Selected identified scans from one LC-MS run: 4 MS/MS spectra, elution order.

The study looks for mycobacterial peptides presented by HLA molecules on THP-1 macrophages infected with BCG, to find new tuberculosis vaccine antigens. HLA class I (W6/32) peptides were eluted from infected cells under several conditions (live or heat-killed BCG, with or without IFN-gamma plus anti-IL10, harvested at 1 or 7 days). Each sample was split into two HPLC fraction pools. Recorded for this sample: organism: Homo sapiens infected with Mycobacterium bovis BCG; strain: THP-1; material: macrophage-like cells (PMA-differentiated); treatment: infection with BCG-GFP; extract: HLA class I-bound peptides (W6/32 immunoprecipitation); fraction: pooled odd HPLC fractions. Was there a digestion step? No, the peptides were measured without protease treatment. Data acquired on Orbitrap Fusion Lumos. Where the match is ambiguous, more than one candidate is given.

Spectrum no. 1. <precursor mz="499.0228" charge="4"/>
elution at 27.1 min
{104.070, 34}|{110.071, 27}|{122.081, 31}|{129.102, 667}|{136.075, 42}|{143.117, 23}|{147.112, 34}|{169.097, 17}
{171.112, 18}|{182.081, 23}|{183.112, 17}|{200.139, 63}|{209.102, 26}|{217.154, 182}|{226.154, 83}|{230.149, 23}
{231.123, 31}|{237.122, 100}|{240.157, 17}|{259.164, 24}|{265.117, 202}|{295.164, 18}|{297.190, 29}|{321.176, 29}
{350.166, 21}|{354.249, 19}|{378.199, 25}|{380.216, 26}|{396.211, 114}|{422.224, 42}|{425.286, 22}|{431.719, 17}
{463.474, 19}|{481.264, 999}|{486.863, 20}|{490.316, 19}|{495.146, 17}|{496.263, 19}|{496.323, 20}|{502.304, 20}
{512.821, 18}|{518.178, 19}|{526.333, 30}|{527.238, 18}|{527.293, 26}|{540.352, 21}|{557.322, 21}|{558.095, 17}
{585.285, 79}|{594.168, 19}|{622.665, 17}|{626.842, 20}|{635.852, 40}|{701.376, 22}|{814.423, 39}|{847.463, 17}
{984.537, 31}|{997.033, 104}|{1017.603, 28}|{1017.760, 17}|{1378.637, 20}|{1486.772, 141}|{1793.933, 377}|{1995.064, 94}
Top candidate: AKHAVSEGTKAVTKYTSSK
Reliability: 98%
Molecular formula: C86H145N25O29
Bonds covered: 10 of 18
Residues the ladder does not order: H3-V5, S6-E7, G8-K10, A11-V12, T13-K14
Labelled peaks: 110.071 = imm(H), 129.102 = y1-H2O+, 136.075 = imm(Y), 147.112 = y1+, 183.112 = b2-NH3+, 200.139 = b2+, 321.176 = y3+, 422.224 = y4+, 481.264 = y18++++, 496.263 = y14+++, 585.285 = y5+, 626.842 = y12-H2O++, 635.852 = y12++, 814.423 = y7+, 984.537 = y9+, 997.033 = precursor++, 1486.772 = y14+, 1793.933 = y17+

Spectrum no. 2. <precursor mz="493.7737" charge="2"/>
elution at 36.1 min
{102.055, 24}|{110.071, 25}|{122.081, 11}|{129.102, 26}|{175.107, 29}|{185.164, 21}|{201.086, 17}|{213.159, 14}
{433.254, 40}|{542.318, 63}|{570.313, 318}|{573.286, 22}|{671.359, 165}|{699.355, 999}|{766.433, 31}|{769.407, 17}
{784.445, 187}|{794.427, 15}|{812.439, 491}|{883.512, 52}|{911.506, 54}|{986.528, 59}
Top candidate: RLYHELVG
Reliability: 90%
Alternative assignments: LNRWELVG, 5%
Different peptides fit this precursor.
Molecular formula: C45H71N13O12
Bonds covered: 5 of 7
Residues the ladder does not order: R1-Y3
Labelled peaks, taking the likeliest candidate: 102.055 = imm(E), 110.071 = imm(H), 175.107 = y2+, 185.164 = int(LV-CO), 213.159 = int(LV), 433.254 = b3+, 542.318 = a4+, 570.313 = b4+, 671.359 = a5+, 699.355 = b5+, 784.445 = a6+, 794.427 = b6-H2O+, 812.439 = b6+, 883.512 = a7+, 911.506 = b7+

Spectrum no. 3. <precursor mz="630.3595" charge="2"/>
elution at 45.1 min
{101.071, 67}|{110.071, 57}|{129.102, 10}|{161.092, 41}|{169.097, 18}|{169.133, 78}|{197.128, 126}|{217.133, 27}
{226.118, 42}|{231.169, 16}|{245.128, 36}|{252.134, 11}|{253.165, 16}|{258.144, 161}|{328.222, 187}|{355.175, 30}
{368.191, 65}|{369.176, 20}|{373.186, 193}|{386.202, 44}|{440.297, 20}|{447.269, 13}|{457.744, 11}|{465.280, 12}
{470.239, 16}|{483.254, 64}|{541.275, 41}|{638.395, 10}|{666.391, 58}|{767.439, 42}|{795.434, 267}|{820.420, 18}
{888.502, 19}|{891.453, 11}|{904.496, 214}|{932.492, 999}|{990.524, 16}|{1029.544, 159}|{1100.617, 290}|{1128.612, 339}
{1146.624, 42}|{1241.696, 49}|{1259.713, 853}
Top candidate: LRVAPEEHPVL
Reliability: 99%
Molecular formula: C57H94N16O16
Bonds covered: 9 of 10
Residues the ladder does not order: P5-E6
Labelled peaks: 110.071 = imm(H), 169.097 = int(AP), 169.133 = int(PV-CO), 197.128 = int(PV), 231.169 = y2+, 253.165 = b2-NH3+, 328.222 = y3+, 440.297 = b4+, 447.269 = y4-H2O+, 457.744 = b8-H2O++, 465.280 = y4+, 638.395 = a6+, 666.391 = b6+, 767.439 = a7+, 795.434 = b7+, 820.420 = y7+, 891.453 = y8+, 904.496 = a8+, 932.492 = b8+, 990.524 = y9+, 1029.544 = b9+, 1100.617 = a10+, 1128.612 = b10+, 1146.624 = y10+, 1259.713 = precursor+

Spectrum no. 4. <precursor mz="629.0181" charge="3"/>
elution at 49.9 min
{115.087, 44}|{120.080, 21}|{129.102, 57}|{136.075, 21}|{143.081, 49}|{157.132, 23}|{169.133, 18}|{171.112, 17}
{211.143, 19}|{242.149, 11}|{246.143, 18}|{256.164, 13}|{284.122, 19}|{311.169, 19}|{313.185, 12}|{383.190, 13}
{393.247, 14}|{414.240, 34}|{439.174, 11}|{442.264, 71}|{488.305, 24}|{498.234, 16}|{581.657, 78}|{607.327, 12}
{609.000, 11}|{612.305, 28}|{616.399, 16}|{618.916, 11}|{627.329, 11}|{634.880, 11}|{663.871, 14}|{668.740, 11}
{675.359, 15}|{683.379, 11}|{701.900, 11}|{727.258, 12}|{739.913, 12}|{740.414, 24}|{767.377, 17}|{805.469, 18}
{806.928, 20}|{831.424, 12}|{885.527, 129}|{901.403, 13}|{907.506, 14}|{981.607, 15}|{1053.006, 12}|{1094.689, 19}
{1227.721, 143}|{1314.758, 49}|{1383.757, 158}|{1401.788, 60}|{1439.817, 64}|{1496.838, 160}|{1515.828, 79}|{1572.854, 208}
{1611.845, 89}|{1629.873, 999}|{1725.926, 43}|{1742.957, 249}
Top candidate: AALGGNSSPSAKDIKKILD
Reliability: 98%
Molecular formula: C81H141N23O28
Bonds covered: 10 of 18
Residues the ladder does not order: P9-I14, K16-D19
Labelled peaks: 115.087 = a2+, 143.081 = b2+, 171.112 = int(LG), 242.149 = int(ALG), 256.164 = b3+, 313.185 = b4+, 488.305 = y4+, 581.657 = y17+++, 616.399 = y5+, 806.928 = y16-NH3++, 907.506 = y18++, 1227.721 = y11+, 1314.758 = y12+, 1401.788 = y13+, 1515.828 = y14+, 1572.854 = y15+, 1629.873 = y16+, 1725.926 = y17-NH3+, 1742.957 = y17+